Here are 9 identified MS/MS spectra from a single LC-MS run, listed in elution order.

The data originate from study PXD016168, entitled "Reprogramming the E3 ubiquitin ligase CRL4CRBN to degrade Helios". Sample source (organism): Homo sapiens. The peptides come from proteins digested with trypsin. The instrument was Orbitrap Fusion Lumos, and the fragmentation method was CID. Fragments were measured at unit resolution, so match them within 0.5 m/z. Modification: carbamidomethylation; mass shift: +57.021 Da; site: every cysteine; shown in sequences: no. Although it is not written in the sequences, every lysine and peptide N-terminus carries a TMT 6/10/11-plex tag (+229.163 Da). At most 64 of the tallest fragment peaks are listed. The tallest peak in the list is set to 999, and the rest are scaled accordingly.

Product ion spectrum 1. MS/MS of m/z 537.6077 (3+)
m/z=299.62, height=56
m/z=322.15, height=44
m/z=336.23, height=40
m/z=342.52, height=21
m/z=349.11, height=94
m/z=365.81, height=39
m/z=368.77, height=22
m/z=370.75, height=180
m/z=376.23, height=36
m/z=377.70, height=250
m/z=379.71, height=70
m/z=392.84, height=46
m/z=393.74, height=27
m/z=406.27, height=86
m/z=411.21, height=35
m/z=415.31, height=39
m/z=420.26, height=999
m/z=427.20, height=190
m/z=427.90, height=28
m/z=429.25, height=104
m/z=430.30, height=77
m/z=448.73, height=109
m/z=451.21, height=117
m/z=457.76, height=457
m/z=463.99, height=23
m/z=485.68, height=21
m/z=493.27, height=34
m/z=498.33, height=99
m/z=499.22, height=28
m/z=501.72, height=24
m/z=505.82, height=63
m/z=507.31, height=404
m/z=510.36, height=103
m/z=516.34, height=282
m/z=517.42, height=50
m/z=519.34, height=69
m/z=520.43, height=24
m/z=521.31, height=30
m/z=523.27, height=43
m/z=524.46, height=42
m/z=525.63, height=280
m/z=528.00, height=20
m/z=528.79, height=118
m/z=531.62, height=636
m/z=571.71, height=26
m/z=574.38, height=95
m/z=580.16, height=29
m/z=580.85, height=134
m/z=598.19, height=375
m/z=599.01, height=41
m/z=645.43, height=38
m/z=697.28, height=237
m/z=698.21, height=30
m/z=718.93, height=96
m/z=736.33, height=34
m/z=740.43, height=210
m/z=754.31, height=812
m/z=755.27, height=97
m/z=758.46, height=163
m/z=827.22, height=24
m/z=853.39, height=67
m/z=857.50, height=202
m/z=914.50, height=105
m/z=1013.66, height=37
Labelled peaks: 322.15 is y2; 451.21 is y3; 598.19 is y4; 299.62 is y4++; 697.28 is y5; 349.11 is y5++; 754.31 is y6; 377.70 is y6++; 853.39 is y7; 427.20 is y7++; 519.34 is y9++; 574.38 is b4; 758.46 is b6; 379.71 is b6++; 857.50 is b7; 429.25 is b7++; 914.50 is b8; 457.76 is b8++; 1013.66 is b9; 507.31 is b9++; 580.85 is b10++; 645.43 is b11++; 718.93 is b12++; 736.33 is y6-H2O; 510.36 is y9-H2O++; 740.43 is b6-H2O; 370.75 is b6-H2O++; 420.26 is b7-H2O++; 448.73 is b8-H2O++; 498.33 is b9-H2O++; 531.62 is parent-H2O+++; 599.01 is y4 isotope; 698.21 is y5 isotope; 755.27 is y6 isotope
Ranked matches: {"SISGPSVGVM[Oxidation]EM[Oxidation]R": "high, 99%"}
Elemental formula: C63[13C]4H116N17[15N]O23S2; Share of listed intensity explained: 80%; Species: Homo sapiens

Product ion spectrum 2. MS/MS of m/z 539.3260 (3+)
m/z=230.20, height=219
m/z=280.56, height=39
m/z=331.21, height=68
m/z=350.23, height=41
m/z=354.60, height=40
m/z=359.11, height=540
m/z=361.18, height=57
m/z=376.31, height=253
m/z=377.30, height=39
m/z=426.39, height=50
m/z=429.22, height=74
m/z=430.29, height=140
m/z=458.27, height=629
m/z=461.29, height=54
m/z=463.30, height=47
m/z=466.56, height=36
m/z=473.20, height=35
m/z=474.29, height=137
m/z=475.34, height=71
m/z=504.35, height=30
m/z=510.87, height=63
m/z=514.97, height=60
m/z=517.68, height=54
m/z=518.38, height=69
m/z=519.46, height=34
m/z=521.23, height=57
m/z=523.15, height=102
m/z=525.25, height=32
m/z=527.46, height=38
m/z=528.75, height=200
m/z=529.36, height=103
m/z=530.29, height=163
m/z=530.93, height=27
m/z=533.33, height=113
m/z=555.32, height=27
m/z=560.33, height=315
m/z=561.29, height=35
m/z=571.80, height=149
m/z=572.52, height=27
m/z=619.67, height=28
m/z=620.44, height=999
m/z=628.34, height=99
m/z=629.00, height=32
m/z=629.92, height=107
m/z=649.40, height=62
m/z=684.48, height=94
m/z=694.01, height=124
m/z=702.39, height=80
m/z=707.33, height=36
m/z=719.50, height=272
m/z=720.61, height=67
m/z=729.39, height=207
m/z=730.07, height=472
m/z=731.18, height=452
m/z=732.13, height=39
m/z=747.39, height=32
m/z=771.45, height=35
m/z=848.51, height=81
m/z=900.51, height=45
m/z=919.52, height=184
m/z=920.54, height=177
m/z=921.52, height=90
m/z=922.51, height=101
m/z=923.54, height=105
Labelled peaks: 376.31 is y1; 463.30 is y2; 560.33 is y3; 523.15 is y7++; 571.80 is y8++; 628.34 is y9++; 361.18 is b1; 474.29 is b2; 684.48 is b4; 771.45 is b5; 900.51 is b6; 528.75 is b7++; 533.33 is parent-H2O+++; 561.29 is y3 isotope
Ranked matches: {"MLPLSERPSK": "high, 99%"}
Elemental formula: C66[13C]8H128N16[15N]2O19S; Share of listed intensity explained: 20%; Species: Homo sapiens

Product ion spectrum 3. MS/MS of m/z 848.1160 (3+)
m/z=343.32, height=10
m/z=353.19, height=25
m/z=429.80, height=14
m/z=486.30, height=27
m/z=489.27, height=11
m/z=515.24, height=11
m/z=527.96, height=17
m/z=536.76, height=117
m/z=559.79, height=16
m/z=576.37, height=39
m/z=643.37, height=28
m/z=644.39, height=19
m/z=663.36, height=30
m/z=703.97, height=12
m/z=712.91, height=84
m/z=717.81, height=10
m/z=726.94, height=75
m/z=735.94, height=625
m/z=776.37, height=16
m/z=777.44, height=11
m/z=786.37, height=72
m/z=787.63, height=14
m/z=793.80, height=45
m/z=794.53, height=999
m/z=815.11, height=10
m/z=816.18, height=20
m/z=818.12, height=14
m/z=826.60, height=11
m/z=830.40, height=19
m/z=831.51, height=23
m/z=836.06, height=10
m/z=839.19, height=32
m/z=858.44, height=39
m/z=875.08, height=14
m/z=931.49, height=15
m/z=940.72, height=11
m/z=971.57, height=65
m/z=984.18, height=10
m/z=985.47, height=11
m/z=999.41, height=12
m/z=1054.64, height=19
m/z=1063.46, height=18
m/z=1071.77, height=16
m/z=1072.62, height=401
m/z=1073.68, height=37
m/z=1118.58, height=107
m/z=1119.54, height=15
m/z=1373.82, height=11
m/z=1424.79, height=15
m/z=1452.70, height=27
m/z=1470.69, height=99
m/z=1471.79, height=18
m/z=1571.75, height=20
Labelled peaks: 576.37 is y5; 663.36 is y6; 1118.58 is y11; 1470.69 is y15; 735.94 is y15++; 1571.75 is y16; 786.37 is y16++; 643.37 is b4; 858.44 is b6; 971.57 is b7; 486.30 is b7++; 1072.62 is b8; 536.76 is b8++; 1424.79 is b12; 712.91 is b12++; 1452.70 is y15-H2O; 726.94 is y15-H2O++; 1073.68 is b8 isotope; 1119.54 is y11 isotope; 1471.79 is y15 isotope
Ranked matches: {"IATQSQITPPGTPSSALSSGEQR": "high, 99%"}
Elemental formula: C104[13C]4H181N30[15N]O39; Share of listed intensity explained: 56%; Species: Homo sapiens

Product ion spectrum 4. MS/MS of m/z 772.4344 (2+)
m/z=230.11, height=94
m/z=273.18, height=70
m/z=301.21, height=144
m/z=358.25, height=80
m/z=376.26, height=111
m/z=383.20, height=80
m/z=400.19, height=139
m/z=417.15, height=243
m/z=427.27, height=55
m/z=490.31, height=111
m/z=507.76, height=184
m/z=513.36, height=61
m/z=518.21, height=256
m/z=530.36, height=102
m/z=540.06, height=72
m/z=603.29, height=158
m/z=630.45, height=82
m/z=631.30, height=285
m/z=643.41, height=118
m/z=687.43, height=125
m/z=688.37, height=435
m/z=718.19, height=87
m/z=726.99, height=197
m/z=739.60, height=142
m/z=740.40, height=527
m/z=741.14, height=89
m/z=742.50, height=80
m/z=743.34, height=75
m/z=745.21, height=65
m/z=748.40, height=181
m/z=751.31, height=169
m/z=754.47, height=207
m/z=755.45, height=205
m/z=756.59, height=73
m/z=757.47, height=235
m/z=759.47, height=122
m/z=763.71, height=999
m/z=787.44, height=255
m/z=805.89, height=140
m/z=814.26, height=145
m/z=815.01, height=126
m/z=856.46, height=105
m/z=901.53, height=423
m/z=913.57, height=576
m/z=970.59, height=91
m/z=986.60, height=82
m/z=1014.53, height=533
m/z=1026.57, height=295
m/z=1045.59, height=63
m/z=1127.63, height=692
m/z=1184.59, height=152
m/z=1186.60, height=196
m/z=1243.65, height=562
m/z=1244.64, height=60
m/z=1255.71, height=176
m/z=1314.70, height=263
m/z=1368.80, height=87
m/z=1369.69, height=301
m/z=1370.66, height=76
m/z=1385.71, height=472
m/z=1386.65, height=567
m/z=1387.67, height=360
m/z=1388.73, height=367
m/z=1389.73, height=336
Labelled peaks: 417.15 is y4; 530.36 is y5; 643.41 is y6; 757.47 is y7; 856.46 is y8; 913.57 is y9; 1026.57 is y10; 1186.60 is y11; 1243.65 is y12; 301.21 is b1; 358.25 is b2; 518.21 is b3; 631.30 is b4; 688.37 is b5; 787.44 is b6; 901.53 is b7; 1014.53 is b8; 1127.63 is b9; 1184.59 is b10; 1255.71 is b11; 1369.69 is b12; 400.19 is y4-NH3; 513.36 is y5-NH3; 740.40 is y7-NH3; 273.18 is a1; 490.31 is a3; 603.29 is a4; 763.71 is parent-H2O++; 1244.64 is y12 isotope; 1370.66 is b12 isotope
Ranked matches: {"AGCLGVNLIGANR": "high, 99%"}
Elemental formula: C62[13C]4H115N20[15N]O19S; Share of listed intensity explained: 60%; Species: Homo sapiens

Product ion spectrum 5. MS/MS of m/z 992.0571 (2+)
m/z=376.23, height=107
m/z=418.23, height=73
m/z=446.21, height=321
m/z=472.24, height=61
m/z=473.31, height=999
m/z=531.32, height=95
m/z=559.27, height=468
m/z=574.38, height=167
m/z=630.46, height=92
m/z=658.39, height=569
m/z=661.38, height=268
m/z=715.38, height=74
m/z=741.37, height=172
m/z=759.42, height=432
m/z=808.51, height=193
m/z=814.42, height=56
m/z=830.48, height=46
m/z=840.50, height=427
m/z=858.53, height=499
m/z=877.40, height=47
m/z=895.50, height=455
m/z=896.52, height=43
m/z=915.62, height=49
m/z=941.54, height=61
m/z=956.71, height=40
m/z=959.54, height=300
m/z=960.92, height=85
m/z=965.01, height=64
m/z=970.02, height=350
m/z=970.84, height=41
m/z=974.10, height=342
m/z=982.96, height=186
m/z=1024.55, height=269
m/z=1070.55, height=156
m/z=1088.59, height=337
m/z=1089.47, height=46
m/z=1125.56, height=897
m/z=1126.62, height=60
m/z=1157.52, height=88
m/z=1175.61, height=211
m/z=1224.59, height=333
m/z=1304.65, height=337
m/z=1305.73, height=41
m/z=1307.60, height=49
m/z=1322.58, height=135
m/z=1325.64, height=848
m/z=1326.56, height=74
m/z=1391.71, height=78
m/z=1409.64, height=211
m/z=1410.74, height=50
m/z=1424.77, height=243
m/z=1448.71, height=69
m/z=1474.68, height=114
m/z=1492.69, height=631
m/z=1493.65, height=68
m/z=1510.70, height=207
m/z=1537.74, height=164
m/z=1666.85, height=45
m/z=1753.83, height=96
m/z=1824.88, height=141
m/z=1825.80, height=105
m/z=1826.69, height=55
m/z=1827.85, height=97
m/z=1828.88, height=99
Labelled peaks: 376.23 is y1; 473.31 is y2; 574.38 is y3; 661.38 is y4; 808.51 is y5; 895.50 is y6; 1024.55 is y7; 1125.56 is y8; 1224.59 is y9; 1325.64 is y10; 1424.77 is y11; 1537.74 is y12; 1666.85 is y13; 446.21 is b2; 559.27 is b3; 658.39 is b4; 759.42 is b5; 858.53 is b6; 959.54 is b7; 1088.59 is b8; 1175.61 is b9; 1322.58 is b10; 1409.64 is b11; 1510.70 is b12; 877.40 is y6-H2O; 1307.60 is y10-H2O; 741.37 is b5-H2O; 840.50 is b6-H2O; 941.54 is b7-H2O; 1070.55 is b8-H2O; 1157.52 is b9-H2O; 1304.65 is b10-H2O; 1391.71 is b11-H2O; 1492.69 is b12-H2O; 418.23 is a2; 531.32 is a3; 630.46 is a4; 830.48 is a6; 982.96 is parent-H2O++; 896.52 is y6 isotope; 1089.47 is b8 isotope; 1126.62 is y8 isotope; 1305.73 is b10-H2O isotope; 1326.56 is y10 isotope; 1410.74 is b11 isotope; 1493.65 is b12-H2O isotope
Ranked matches: {"SELVTVTESFSTPK": "high, 99%"}
Elemental formula: C83[13C]8H149N17[15N]2O29; Share of listed intensity explained: 86%; Species: Homo sapiens

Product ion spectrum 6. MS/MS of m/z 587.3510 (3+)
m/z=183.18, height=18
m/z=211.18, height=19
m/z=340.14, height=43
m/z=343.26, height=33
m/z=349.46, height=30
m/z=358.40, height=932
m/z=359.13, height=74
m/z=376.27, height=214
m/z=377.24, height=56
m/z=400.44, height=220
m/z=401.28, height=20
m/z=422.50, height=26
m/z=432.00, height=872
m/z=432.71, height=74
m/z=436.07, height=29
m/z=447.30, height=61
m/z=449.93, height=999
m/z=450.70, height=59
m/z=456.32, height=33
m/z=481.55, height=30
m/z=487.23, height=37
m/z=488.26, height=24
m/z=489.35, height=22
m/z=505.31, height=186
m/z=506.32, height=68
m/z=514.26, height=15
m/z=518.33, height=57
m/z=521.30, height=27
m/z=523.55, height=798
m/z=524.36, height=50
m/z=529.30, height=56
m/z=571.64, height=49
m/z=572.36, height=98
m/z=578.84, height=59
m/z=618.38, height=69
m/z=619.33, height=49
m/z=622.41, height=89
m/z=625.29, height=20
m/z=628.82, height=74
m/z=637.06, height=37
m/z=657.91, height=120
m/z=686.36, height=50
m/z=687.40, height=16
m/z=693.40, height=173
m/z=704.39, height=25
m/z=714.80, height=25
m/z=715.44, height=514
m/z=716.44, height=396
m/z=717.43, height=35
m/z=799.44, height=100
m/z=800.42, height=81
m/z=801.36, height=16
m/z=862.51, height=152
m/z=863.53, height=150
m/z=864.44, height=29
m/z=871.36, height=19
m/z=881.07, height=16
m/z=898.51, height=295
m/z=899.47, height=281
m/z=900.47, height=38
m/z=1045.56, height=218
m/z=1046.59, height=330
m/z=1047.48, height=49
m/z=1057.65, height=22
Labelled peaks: 376.27 is y1; 505.31 is y2; 618.38 is y3; 715.44 is y4; 862.51 is y5; 432.00 is y5++; 686.36 is b4; 799.44 is b5; 400.44 is b5++; 898.51 is b6; 449.93 is b6++; 1045.56 is b7; 523.55 is b7++; 487.23 is y2-H2O; 1057.65 is y7-NH3; 377.24 is y1 isotope; 506.32 is y2 isotope; 687.40 is b4 isotope
Ranked matches: {"QAEQLVFPLEK": "high, 99%"}
Elemental formula: C76[13C]8H136N16[15N]2O22; Share of listed intensity explained: 55%; Species: Homo sapiens

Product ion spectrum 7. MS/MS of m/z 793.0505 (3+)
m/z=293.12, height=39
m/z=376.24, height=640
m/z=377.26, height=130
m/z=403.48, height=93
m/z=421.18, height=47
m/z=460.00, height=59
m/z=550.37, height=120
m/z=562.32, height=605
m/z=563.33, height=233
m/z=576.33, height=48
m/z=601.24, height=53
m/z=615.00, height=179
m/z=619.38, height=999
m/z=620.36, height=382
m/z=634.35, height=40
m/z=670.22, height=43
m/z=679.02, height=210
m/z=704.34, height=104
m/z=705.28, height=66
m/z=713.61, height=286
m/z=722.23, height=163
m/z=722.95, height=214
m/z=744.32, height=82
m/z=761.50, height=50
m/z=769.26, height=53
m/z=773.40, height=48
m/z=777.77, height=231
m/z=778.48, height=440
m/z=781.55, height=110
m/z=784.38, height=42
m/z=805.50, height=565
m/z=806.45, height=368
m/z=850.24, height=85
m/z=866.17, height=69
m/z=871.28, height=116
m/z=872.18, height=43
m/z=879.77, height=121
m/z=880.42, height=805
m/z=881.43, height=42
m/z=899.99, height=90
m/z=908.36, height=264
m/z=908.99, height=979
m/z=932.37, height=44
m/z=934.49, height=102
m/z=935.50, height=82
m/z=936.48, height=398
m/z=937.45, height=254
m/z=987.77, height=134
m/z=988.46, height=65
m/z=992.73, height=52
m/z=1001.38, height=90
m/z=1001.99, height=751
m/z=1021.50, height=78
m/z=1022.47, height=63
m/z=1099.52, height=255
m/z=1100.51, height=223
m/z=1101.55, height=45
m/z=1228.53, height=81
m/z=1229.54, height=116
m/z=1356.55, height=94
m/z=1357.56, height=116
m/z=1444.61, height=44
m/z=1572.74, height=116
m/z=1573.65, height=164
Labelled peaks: 376.24 is y1; 562.32 is y2; 619.38 is y3; 805.50 is y4; 934.49 is y5; 1021.50 is y6; 576.33 is b3; 704.34 is b4; 936.48 is b6; 1099.52 is b7; 550.37 is b7++; 1228.53 is b8; 615.00 is b8++; 1356.55 is b9; 679.02 is b9++; 722.23 is b10++; 879.77 is b12++; 908.36 is b13++; 1001.38 is b14++; 713.61 is b10-H2O++; 403.48 is y4++ or b5++; 777.77 is b11-H2O++ or y10-H2O++; 1572.74 is y10 or b11; 377.26 is y1 isotope; 563.33 is y2 isotope; 620.36 is y3 isotope; 806.45 is y4 isotope; 937.45 is b6 isotope; 1022.47 is y6 isotope; 1100.51 is b7 isotope
Ranked matches: {"TNMQTMYEQSEWGWK": "high, 99%"}
Elemental formula: C100[13C]8H159N23[15N]2O31S2; Share of listed intensity explained: 59%; Species: Homo sapiens

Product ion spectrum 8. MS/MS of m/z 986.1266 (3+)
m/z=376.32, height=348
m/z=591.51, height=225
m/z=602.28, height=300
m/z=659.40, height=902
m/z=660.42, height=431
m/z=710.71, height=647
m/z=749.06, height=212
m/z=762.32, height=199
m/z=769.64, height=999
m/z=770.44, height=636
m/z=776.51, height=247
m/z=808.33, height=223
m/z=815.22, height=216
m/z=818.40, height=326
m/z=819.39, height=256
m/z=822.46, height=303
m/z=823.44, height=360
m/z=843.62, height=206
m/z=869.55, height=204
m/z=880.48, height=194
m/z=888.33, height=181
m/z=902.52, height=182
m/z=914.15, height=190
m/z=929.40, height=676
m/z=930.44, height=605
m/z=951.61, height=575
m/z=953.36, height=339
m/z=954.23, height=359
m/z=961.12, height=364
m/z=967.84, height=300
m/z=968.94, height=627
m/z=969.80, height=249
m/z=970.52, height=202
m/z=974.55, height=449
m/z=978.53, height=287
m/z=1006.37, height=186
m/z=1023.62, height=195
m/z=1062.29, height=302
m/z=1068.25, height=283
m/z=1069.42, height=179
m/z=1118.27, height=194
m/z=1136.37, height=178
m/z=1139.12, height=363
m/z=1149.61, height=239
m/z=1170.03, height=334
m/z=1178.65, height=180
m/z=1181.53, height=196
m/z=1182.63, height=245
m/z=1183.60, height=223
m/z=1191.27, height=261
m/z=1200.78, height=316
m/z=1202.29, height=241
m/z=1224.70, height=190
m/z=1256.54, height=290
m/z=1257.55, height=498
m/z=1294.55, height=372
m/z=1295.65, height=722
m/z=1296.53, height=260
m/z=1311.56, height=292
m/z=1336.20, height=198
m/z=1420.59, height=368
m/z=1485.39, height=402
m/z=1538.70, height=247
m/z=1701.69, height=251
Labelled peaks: 376.32 is y1; 602.28 is y3; 659.40 is y4; 822.46 is y5; 1256.54 is y9; 710.71 is y10++; 888.33 is y13++; 1170.03 is y18++; 818.40 is b5; 1181.53 is b8; 1294.55 is b9; 769.64 is b11++; 1068.25 is b16++; 1149.61 is b17++; 591.51 is b8++ or y8-H2O++; 660.42 is y4 isotope
Ranked matches: {"CVEEAYSLLNEYGDDM[Oxidation]YGPEK": "high, 99%"}
Elemental formula: C123[13C]8H196N26[15N]2O45S2; Share of listed intensity explained: 30%; Species: Homo sapiens

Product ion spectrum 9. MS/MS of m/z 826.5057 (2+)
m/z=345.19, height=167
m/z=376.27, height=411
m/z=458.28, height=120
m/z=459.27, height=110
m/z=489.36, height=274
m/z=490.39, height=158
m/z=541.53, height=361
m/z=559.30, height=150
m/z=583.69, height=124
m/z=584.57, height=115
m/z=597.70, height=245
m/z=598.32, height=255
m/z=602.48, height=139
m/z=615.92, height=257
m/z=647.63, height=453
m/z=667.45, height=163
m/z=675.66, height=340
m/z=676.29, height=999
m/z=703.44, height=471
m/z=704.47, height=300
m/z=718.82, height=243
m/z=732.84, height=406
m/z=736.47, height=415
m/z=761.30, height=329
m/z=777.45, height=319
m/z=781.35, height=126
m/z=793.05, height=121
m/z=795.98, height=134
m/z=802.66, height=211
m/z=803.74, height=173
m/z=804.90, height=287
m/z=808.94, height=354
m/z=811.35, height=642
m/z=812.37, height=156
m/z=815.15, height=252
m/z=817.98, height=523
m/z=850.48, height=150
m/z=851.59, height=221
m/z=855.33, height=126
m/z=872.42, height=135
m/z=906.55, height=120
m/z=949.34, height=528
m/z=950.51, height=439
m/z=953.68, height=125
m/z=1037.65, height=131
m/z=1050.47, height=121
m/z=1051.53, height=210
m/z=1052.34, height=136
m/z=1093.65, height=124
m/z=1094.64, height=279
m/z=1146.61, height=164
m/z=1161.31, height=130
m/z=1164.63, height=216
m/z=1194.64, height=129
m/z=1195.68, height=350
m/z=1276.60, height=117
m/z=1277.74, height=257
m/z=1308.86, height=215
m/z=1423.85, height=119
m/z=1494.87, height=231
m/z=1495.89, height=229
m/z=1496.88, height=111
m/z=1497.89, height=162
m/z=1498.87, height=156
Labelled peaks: 376.27 is y1; 489.36 is y2; 602.48 is y3; 703.44 is y4; 802.66 is y5; 1093.65 is y8; 1194.64 is y9; 345.19 is b1; 458.28 is b2; 559.30 is b3; 850.48 is b6; 1050.47 is b8; 1276.60 is b10; 598.32 is b4-H2O; 949.34 is b7 or y6
Ranked matches: {"DLTGSFVTILK": "high, 99%"}
Elemental formula: C71[13C]8H132N14[15N]2O21; Share of listed intensity explained: 21%; Species: Homo sapiens